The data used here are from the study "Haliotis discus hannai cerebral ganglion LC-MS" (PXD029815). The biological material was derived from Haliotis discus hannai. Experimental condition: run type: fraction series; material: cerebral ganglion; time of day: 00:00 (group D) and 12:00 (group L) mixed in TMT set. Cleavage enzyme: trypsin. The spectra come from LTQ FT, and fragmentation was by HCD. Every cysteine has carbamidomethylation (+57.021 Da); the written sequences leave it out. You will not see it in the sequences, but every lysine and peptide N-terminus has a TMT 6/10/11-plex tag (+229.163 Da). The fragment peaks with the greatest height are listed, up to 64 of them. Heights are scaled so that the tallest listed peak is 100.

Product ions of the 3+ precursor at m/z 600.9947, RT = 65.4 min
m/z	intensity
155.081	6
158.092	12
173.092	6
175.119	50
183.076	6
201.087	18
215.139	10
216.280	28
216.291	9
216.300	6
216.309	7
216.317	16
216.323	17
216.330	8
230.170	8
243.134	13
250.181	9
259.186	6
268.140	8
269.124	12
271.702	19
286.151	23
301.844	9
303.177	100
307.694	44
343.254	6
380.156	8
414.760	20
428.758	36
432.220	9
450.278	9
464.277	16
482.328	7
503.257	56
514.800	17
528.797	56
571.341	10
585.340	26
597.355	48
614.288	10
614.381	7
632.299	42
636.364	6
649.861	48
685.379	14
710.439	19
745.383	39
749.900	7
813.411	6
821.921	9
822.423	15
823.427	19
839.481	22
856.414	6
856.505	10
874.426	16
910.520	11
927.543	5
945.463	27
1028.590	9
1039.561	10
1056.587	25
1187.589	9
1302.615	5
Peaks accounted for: 175.119 (y1 +R); 303.177 (y2 +Q); 432.220 (y3 +E); 503.257 (y4 +A); 632.299 (y5 +E); 745.383 (y6 +L); 874.426 (y7 +E); 945.463 (y8 +A); 1187.589 (y10 +LE); 1302.615 (y11 +D); 343.254 (b1 +I); 250.181 (b2++ +R); 614.381 (b3 +D); 307.694 (b3++); 856.505 (b5 +LE); 428.758 (b5++); 927.543 (b6 +A); 464.277 (b6++); 1056.587 (b7 +E); 528.797 (b7++); 585.340 (b8++ +L); 649.861 (b9++ +E); 685.379 (b10++ +A); 749.900 (b11++ +E); 158.092 (y1-NH3); 286.151 (y2-NH3); 614.288 (y5-H2O); 856.414 (y7-H2O); 482.328 (b2-NH3); 597.355 (b3-NH3); 710.439 (b4-NH3); 839.481 (b5-NH3); 910.520 (b6-NH3); 1039.561 (b7-NH3); 1028.590 (a7); 173.092 (int EA-CO); 183.076 (int EA-H2O); 201.087 (int EA); 215.139 (int LE-CO); 243.134 (int LE); 230.170 (tag ion)
Candidates, best first:
1. IRDLEAELEAEQR	99%
Modified residues: only the fixed ones | Calculated mass: 1799.9580 Da | Precursor mass error: +2.4 ppm | Explained intensity: 77% | Bonds covered: 11 of 12 | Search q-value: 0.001